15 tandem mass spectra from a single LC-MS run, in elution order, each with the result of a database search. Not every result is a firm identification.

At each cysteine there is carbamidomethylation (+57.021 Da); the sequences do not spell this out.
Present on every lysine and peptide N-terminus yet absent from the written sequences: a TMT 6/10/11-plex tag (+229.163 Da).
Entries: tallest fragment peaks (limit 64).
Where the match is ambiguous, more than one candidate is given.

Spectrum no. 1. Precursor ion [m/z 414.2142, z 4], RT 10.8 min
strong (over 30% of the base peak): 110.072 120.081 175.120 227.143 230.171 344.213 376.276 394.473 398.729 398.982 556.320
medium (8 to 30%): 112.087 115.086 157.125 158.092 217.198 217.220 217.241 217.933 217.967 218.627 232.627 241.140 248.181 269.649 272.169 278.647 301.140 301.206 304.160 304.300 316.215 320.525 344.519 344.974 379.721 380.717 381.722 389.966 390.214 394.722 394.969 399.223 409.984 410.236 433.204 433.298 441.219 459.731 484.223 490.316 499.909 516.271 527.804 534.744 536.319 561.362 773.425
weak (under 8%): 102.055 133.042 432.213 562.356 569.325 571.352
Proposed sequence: RAETACFREER
Confidence: highly likely, 90%
Modifications: only the fixed ones
Mass error: +1.3 ppm
Assignments: {"cleaved tag": 230.17, "y(1)": 175.12, "immonium F": 120.08, "immonium R-NH3": 112.09, "y(2)": 304.16, "y(7)++": 484.22, "y(8)++": 534.74, "b(5)++": 379.72, "y(3)": 433.20, "b(6)++": 459.73, "y(1)-NH3": 158.09, "b(3)-NH3": 569.33, "immonium C(cam)": 133.04, "immonium E": 102.06}

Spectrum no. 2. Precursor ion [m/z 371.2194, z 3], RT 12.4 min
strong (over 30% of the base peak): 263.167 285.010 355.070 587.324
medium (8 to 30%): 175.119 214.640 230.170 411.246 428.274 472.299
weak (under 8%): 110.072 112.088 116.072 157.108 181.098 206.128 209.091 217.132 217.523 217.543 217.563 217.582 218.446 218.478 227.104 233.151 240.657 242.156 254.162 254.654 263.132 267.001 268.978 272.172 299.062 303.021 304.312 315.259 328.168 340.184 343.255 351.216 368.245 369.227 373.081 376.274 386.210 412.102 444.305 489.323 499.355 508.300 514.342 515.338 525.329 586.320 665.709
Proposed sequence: IEDPPRR
Confidence: highly likely, 95%
Modifications: only the fixed ones
Mass error: +1.4 ppm
Protein's organism: Rattus norvegicus
Assignments: {"y(4)++": 263.17, "b(3)": 587.32, "y(1)": 175.12, "y(3)": 428.27, "cleaved tag": 230.17, "y(3)++": 214.64, "b(2)": 472.30, "y(3)-NH3": 411.25, "y(4)-NH3++": 254.65, "int(PR)": 254.16, "b(1)": 343.26, "a(1)": 315.26, "immonium R-NH3": 112.09, "int(PPR)": 351.22, "y(4)-NH3": 508.30, "y(4)": 525.33, "y(3)-NH3++": 206.13, "a(2)": 444.31, "y(1)-H2O": 157.11}

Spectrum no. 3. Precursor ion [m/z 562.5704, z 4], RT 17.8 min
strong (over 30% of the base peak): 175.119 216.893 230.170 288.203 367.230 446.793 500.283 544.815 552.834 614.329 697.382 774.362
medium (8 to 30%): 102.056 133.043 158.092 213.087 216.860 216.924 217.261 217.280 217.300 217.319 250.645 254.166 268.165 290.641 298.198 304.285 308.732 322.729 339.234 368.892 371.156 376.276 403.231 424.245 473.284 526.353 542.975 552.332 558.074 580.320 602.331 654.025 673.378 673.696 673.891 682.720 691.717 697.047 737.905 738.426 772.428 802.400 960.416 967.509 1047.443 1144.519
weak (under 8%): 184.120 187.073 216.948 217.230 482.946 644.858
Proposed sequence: GKPSSEDEKEAGGLR
Confidence: highly likely, 90%
Modifications: only the fixed ones
Mass error: +2.2 ppm
Protein's organism: Rattus norvegicus
Assignments: {"y(2)": 288.20, "cleaved tag": 230.17, "y(1)": 175.12, "y(8)++": 544.82, "b(7)++": 580.32, "y(13)++": 802.40, "b(2)++": 322.73, "b(14)+++": 691.72, "b(13)+++": 654.03, "immonium E": 102.06, "precursor-H2O++++": 558.07, "y(1)-NH3": 158.09, "y(5)": 473.28, "y(6)": 602.33}

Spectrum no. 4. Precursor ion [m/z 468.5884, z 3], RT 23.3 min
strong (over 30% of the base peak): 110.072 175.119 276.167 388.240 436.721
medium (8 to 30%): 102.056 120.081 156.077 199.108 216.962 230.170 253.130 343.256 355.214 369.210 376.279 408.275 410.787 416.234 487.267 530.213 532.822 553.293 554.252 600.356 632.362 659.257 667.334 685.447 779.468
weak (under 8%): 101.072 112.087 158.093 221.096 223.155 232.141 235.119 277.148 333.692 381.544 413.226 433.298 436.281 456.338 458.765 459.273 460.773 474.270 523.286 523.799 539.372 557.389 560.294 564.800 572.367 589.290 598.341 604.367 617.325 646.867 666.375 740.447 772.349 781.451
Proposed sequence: EQLHLYDTR
Confidence: almost certain, 99%
Modifications: only the fixed ones
Mass error: +1.9 ppm
Protein's organism: Rattus norvegicus
Assignments: {"immonium H": 110.07, "y(2)": 276.17, "y(1)": 175.12, "b(3)": 600.36, "cleaved tag": 230.17, "b(4)++": 369.21, "b(2)": 487.27, "y(5)": 667.33, "immonium E": 102.06, "y(4)": 554.25, "b(7)++": 564.80, "a(3)": 572.37, "a(2)": 459.27, "y(1)-NH3": 158.09, "immonium R-NH3": 112.09, "immonium Q": 101.07}

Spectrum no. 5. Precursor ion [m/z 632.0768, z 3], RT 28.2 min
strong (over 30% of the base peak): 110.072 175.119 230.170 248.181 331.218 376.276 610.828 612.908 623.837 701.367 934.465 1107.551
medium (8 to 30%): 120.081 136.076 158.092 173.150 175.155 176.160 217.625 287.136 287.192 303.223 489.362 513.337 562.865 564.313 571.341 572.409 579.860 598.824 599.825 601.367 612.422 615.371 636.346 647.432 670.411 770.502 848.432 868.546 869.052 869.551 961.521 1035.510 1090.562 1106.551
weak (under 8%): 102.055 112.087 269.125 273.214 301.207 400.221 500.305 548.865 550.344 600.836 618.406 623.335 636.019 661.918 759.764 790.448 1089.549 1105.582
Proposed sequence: AAGAAVPKPTPVK
Confidence: almost certain, 99%
Modifications: only the fixed ones
Mass error: +3.5 ppm
Protein's organism: Rattus norvegicus
Assignments: {"cleaved tag": 230.17, "y(1)": 376.28, "y(7)++": 612.91, "b(8)++": 562.87, "b(6)": 670.41, "y(5)": 770.50, "b(5)": 571.34, "b(4)": 500.31, "b(1)": 301.21, "b(10)++": 661.92, "a(1)": 273.21}

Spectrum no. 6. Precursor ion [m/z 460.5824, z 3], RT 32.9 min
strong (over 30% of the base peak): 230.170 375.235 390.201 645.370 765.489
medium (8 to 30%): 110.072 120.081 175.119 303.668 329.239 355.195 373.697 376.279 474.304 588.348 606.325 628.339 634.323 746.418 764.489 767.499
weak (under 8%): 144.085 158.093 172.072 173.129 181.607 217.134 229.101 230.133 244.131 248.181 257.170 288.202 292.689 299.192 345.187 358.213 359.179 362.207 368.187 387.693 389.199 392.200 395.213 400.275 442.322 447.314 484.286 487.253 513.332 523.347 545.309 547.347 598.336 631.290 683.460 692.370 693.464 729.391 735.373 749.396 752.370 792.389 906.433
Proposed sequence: CPFTGNVSIR
Confidence: almost certain, 99%
Modifications: only the fixed ones
Mass error: +1.7 ppm
Assignments: {"b(1)": 390.20, "y(3)": 375.24, "y(6)": 645.37, "cleaved tag": 230.17, "y(1)": 175.12, "b(3)": 634.32, "y(7)": 746.42, "y(4)": 474.30, "y(5)": 588.35, "immonium F": 120.08, "y(6)-NH3": 628.34, "a(3)": 606.33, "y(2)": 288.20, "y(7)-NH3": 729.39, "a(1)": 362.21, "b(6)": 906.43, "b(2)": 487.25, "y(1)-NH3": 158.09, "int(GN)": 172.07, "b(5)": 792.39, "y(3)-NH3": 358.21, "b(4)": 735.37}

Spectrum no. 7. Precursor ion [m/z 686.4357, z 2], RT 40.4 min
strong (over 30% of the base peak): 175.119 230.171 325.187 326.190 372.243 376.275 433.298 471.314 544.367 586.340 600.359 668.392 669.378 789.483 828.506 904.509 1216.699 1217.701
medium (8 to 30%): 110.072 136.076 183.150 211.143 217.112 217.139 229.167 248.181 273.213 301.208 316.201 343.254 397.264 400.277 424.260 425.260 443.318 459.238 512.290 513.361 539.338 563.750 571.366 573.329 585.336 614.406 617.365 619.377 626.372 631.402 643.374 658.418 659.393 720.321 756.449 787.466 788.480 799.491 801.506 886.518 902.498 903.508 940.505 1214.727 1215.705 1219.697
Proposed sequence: GLLTVDPAK
Confidence: highly likely, 90%
Modifications: only the fixed ones
Mass error: +2.1 ppm
Protein's organism: Rattus norvegicus
Assignments: {"cleaved tag": 230.17, "y(3)": 544.37, "y(1)": 376.28, "b(6)": 828.51, "y(4)": 659.39, "b(2)": 400.28, "b(3)": 513.36, "b(4)": 614.41}

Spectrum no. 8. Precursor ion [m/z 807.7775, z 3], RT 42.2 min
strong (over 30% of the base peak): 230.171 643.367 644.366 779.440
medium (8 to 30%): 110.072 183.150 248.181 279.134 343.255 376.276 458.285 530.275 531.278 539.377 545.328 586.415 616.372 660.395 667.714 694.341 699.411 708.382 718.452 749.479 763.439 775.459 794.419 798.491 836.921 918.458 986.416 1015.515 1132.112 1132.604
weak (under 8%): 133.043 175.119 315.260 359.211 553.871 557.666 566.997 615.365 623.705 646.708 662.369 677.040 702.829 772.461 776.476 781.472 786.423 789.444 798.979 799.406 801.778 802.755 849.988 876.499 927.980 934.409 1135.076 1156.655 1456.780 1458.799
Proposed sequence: GFYCNDESIKYPLK
Confidence: highly likely, 90%
Modifications: only the fixed ones
Mass error: +3.6 ppm
Assignments: {"cleaved tag": 230.17, "y(1)": 376.28, "y(3)": 586.42, "y(8)++": 718.45, "b(10)++": 836.92, "b(11)++": 918.46, "b(6)": 986.42, "y(4)": 749.48, "precursor-H2O+++": 801.78, "y(5)++": 553.87, "immonium C(cam)": 133.04}

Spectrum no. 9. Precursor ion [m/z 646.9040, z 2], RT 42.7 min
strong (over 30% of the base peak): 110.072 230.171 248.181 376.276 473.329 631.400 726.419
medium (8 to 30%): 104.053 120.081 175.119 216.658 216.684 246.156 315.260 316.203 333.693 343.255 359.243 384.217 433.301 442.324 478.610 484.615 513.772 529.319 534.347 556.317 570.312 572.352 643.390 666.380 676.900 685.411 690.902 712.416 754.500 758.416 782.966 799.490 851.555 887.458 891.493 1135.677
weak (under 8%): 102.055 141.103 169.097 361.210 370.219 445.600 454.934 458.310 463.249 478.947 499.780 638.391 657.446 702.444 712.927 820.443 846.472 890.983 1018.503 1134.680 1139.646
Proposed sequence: AFENIIK
Confidence: about even, 45%
Alternatives: none of these (about even, 55%)
Assignments: {"cleaved tag": 230.17, "y(1)": 376.28, "immonium F": 120.08, "y(1)-NH3": 359.24, "immonium E": 102.06, "precursor-NH3++": 638.39}

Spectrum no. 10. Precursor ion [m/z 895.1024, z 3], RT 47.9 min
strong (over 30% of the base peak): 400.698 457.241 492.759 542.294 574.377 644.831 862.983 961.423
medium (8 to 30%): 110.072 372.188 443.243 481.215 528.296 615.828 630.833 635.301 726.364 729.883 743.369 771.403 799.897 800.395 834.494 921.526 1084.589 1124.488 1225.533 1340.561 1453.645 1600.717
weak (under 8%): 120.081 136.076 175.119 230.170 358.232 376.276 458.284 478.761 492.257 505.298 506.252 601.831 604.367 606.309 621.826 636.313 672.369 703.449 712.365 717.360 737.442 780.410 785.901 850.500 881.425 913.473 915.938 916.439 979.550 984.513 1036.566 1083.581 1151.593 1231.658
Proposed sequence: DNFHGLAVFLDTYPNDETTER
Confidence: almost certain, 99%
Modifications: only the fixed ones
Mass error: +3.3 ppm
Protein's organism: Rattus norvegicus
Assignments: {"b(7)++": 492.76, "y(8)": 961.42, "b(8)++": 542.29, "b(5)++": 400.70, "b(6)++": 457.24, "b(9)++": 615.83, "y(11)": 1340.56, "b(11)++": 729.88, "b(12)-H2O++": 771.40, "immonium H": 110.07, "y(10)": 1225.53, "b(5)": 800.40, "y(9)": 1124.49, "y(5)": 635.30, "y(13)": 1600.72, "b(4)++": 372.19, "y(12)": 1453.65, "y(8)++": 481.22, "b(4)": 743.37, "y(1)": 175.12, "b(8)": 1083.58, "cleaved tag": 230.17, "b(3)": 606.31, "b(7)": 984.51, "immonium F": 120.08, "b(6)": 913.47, "immonium Y": 136.08, "b(10)++": 672.37, "b(12)++": 780.41, "y(4)": 506.25}

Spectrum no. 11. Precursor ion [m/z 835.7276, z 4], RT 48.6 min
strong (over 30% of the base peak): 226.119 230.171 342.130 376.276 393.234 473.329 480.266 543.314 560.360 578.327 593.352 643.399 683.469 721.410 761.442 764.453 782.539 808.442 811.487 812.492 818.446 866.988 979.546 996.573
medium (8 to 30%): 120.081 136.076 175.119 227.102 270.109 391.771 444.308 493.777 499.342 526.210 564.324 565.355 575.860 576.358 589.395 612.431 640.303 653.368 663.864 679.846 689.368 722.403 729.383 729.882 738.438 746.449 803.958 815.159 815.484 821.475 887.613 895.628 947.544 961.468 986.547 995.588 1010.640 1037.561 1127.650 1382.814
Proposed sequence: GVLIAVLDTGVDPGAPGM(ox)QVTTDGKPK
Confidence: highly likely, 90%
Modifications: oxidation on M18
Mass error: +2.5 ppm
Protein's organism: Rattus norvegicus
Assignments: {"y(2)": 473.33, "cleaved tag": 230.17, "y(12)++": 866.99, "b(6)": 782.54, "b(5)": 683.47, "y(15)++": 979.55, "y(1)": 376.28, "y(8)-H2O++": 643.40, "y(12)+++": 578.33, "int(PGA)": 226.12, "y(15)+++": 653.37, "y(15)-CH4SO++": 947.54, "b(4)": 612.43, "y(4)": 887.61, "b(7)": 895.63, "y(4)++": 444.31, "int(DPG)": 270.11, "b(8)": 1010.64, "b(12)": 1382.81, "b(3)": 499.34}

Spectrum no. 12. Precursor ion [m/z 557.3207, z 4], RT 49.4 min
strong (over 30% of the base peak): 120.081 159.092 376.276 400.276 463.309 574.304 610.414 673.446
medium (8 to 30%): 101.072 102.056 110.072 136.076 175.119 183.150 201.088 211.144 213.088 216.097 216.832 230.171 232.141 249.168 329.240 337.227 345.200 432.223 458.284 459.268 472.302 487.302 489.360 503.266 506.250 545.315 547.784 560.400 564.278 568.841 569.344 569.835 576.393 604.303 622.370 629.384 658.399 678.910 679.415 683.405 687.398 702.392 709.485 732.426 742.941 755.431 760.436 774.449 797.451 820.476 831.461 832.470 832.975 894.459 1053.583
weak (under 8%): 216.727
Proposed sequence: GLPLVDDGGWNTVPISK
Confidence: almost certain, 99%
Modifications: only the fixed ones
Mass error: +3.4 ppm
Assignments: {"y(4)": 673.45, "b(2)": 400.28, "b(4)": 610.41, "y(2)": 463.31, "y(1)": 376.28, "immonium W": 159.09, "cleaved tag": 230.17, "y(4)++": 337.23, "b(9)": 1053.58, "y(3)": 576.39, "b(5)": 709.49}

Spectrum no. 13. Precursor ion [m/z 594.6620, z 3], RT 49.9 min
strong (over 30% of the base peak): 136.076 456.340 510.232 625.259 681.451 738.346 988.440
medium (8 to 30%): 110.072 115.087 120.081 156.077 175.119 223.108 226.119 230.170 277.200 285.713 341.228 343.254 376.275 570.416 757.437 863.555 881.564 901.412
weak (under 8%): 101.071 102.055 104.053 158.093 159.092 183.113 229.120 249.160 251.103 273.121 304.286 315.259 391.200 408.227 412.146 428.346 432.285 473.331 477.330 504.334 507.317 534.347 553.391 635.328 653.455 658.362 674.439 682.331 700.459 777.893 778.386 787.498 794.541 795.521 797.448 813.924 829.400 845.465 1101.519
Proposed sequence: LLPQLSYLDGYDR
Confidence: almost certain, 99%
Modifications: only the fixed ones
Mass error: +4.4 ppm
Protein's organism: Rattus norvegicus
Assignments: {"b(2)": 456.34, "b(4)": 681.45, "immonium Y": 136.08, "y(4)": 510.23, "y(5)": 625.26, "y(6)": 738.35, "y(8)": 988.44, "b(1)": 343.25, "y(1)": 175.12, "y(7)": 901.41, "b(6)-H2O": 863.56, "cleaved tag": 230.17, "int(PQ)": 226.12, "int(SY-CO)": 223.11, "b(6)": 881.56, "y(9)": 1101.52, "a(4)": 653.46, "b(3)": 553.39, "y(2)-NH3": 273.12, "a(1)": 315.26, "b(5)": 794.54, "immonium Q": 101.07, "int(SY)": 251.10, "a(2)": 428.35, "y(1)-NH3": 158.09, "int(LD)": 229.12}

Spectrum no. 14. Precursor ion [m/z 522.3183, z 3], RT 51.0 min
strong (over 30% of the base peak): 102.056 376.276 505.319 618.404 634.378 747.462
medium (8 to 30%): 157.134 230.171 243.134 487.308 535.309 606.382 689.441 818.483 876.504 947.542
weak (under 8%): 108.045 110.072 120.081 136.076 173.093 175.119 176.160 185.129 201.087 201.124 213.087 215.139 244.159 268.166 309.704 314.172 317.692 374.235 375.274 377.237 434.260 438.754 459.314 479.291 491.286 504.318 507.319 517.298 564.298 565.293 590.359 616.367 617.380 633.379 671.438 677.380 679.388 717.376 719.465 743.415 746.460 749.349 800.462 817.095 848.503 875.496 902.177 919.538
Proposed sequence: FGTVLEALEK
Confidence: almost certain, 99%
Modifications: only the fixed ones
Mass error: +3.4 ppm
Protein's organism: Rattus norvegicus
Assignments: {"y(2)": 505.32, "b(4)": 634.38, "y(1)": 376.28, "b(5)": 747.46, "y(3)": 618.40, "immonium E": 102.06, "b(6)": 876.50, "b(3)": 535.31, "b(7)": 947.54, "int(LE)": 243.13, "y(4)": 689.44, "cleaved tag": 230.17, "int(AL-CO)": 157.13, "y(5)": 818.48, "y(2)-H2O": 487.31, "a(4)": 606.38, "int(LE-CO)": 215.14, "b(3)-H2O": 517.30, "b(4)-H2O": 616.37, "immonium F": 120.08, "int(AL)": 185.13, "int(EA)": 201.09, "a(6)": 848.50, "y(3)++": 309.70, "a(5)": 719.47, "int(LEA)": 314.17, "y(2)-H2O++": 244.16, "b(1)": 377.24, "int(EA-CO)": 173.09, "b(2)": 434.26, "int(TV)": 201.12}

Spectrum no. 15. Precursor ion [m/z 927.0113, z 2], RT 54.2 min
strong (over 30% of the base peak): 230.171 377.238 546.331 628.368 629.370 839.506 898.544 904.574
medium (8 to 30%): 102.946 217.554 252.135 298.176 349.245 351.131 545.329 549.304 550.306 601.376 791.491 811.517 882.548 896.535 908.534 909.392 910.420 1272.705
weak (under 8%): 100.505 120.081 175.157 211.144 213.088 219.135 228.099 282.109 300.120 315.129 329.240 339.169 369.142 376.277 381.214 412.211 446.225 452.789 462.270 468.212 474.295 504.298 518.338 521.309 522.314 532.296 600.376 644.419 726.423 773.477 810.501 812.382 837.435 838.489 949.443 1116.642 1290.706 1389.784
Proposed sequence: VLTTFLPDSSVSGTSL
Confidence: highly likely, 90%
Modifications: only the fixed ones
Mass error: +2.6 ppm
Protein's organism: Rattus norvegicus
Assignments: {"b(6)": 904.57, "cleaved tag": 230.17, "b(5)": 791.49, "b(10)-H2O": 1272.71, "y(2)": 219.14, "b(4)": 644.42, "y(5)-H2O": 446.23, "immonium F": 120.08, "y(10)": 949.44, "b(10)": 1290.71, "b(5)-H2O": 773.48, "b(1)": 329.24, "b(8)": 1116.64, "b(11)": 1389.78}

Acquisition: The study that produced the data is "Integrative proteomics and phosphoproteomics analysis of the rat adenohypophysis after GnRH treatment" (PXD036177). The specimen is from Rattus norvegicus. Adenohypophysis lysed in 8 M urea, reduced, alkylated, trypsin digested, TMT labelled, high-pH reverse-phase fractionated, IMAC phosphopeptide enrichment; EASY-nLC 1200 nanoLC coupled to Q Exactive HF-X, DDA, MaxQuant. Recorded for this sample: material: adenohypophysis; multiplexed conditions: negative control and GnRH (gonadorelin) treated. Peptides were produced with trypsin as the protease. Acquired with HCD fragmentation.